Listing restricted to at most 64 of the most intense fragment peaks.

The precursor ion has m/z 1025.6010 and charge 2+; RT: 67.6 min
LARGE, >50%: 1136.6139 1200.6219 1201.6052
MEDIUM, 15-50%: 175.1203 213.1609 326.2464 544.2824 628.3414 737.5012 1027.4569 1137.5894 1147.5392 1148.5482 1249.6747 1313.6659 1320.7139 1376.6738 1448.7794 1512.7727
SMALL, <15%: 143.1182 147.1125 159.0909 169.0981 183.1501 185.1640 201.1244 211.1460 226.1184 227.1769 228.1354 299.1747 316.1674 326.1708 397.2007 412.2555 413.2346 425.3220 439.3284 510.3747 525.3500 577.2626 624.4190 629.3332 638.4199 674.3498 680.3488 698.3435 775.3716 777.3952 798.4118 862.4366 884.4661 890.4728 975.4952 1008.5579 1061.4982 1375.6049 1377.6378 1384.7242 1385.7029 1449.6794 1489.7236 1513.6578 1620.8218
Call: VLLLVQALPQISM(+15.99)PQEVR
Match confidence: confident, 98%
Modified residues: oxidation on M13; Theoretical neutral mass: 2049.1656 Da; Explained intensity: 42%; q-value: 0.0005; Taxon: Homo sapiens; Specificity: one end was not made by the enzyme; Order not fixed by the main ion series: V1-L2, P9-Q10, I11-S12, P14-V17
Labelled peaks: 175.1203: y(1), 185.1640: a(2), 213.1609: b(2), 299.1747: internal VQA, 326.2464: b(3), 412.2555: internal LVQA, 439.3284: b(4), 628.3414: y(5), 737.5012: b(7), 775.3716: y(6), 798.4118: y(7)-64, 975.4952: y(8), 1136.6139: y(10)-64, 1200.6219: y(10), 1313.6659: y(11), 1384.7242: y(12), 1448.7794: y(13)-64, 1512.7727: y(13)

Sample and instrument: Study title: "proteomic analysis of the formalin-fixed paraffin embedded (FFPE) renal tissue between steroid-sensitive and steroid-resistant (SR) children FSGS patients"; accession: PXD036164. Material from Homo sapiens was analysed. The sample: material: kidney biopsy, formalin-fixed paraffin-embedded; clinical group: focal segmental glomerulosclerosis (children). The proteins underwent trypsin digestion. Acquired on Q Exactive HF with HCD.